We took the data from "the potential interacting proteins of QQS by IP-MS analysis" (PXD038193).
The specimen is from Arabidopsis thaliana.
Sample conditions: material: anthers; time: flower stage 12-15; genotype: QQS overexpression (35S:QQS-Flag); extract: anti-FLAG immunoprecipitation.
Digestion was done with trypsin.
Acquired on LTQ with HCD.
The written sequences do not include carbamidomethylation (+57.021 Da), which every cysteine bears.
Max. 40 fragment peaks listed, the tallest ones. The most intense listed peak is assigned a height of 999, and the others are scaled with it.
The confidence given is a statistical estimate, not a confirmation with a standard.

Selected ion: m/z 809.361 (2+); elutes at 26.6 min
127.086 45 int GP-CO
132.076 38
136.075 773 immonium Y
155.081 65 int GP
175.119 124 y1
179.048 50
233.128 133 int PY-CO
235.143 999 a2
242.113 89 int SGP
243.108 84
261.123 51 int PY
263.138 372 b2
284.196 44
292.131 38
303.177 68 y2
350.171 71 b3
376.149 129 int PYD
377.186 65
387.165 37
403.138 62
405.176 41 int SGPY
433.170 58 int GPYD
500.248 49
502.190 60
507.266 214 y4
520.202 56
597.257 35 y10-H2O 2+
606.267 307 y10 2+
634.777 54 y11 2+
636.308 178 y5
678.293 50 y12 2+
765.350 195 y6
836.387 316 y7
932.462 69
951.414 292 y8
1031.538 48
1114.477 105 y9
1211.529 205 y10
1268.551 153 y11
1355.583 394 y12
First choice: YVSGPYDAEEGFQR, probability 99%
PTMs: none | Calculated monoisotopic mass: 1616.7107 Da | Matched intensity: 89% | Bonds covered: 11 of 13 | Observed mass: 1616.707 Da | Order not shown by the fragments: Y1-V2, G11-F12